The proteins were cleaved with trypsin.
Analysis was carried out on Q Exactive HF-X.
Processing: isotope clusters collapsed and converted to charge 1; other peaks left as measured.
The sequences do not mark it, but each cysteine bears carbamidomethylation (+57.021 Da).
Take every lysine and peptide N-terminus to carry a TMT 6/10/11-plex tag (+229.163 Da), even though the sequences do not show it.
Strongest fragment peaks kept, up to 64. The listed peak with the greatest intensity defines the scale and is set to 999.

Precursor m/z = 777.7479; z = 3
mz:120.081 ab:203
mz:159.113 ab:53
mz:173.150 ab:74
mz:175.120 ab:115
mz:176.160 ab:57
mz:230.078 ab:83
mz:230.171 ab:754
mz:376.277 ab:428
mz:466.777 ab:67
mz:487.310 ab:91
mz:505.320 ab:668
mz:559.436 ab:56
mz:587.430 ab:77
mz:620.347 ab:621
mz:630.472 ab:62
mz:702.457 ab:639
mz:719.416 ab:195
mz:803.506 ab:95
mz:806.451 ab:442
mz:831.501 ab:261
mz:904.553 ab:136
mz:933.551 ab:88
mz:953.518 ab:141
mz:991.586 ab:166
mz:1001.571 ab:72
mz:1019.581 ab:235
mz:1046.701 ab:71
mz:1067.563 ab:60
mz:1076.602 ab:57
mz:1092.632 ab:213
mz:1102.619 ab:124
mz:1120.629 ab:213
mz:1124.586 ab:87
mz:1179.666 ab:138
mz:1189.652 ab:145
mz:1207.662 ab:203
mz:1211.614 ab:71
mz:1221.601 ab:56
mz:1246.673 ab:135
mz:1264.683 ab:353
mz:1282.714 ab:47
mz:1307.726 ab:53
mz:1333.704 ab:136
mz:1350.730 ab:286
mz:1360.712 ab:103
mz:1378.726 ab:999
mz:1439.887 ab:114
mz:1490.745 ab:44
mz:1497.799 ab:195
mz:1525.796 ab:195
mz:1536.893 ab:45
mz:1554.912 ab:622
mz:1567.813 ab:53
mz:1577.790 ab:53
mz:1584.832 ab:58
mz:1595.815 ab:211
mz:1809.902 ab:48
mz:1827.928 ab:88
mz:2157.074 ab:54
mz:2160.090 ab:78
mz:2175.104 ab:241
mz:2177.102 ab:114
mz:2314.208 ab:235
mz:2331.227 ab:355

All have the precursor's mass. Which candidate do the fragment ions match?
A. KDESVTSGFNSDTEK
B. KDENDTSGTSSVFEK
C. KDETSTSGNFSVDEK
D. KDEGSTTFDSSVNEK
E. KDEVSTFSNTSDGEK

Answer: C
The b and y ions that match come to 5 for A, 5 for B, 19 for C, 6 for D and 6 for E.

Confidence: 99%
Peak identities: b9 = 1378.726; intact tag = 230.171; y2 = 505.320; b2 = 702.457; y3 = 620.347; y5 = 806.451; y1 = 376.277; prec = 2331.227; b8 = 1264.683; a9 = 1350.730; b3 = 831.501; b5 = 1019.581; b6 = 1120.629; a6 = 1092.632; immonium F = 120.081; b7 = 1207.662; y4 = 719.416; a10 = 1497.799; b10 = 1525.796; a5 = 991.586; b7-H2O = 1189.652; y6 = 953.518; a7 = 1179.666; b8-H2O = 1246.673; b6-H2O = 1102.619; b9-H2O = 1360.712; a3 = 803.506; y2-H2O = 487.310; y8 = 1124.586; b1 = 587.430; b5-H2O = 1001.571; y9 = 1211.614; b4++ = 466.777; y7 = 1067.563; a1 = 559.436; b13-NH3 = 1809.902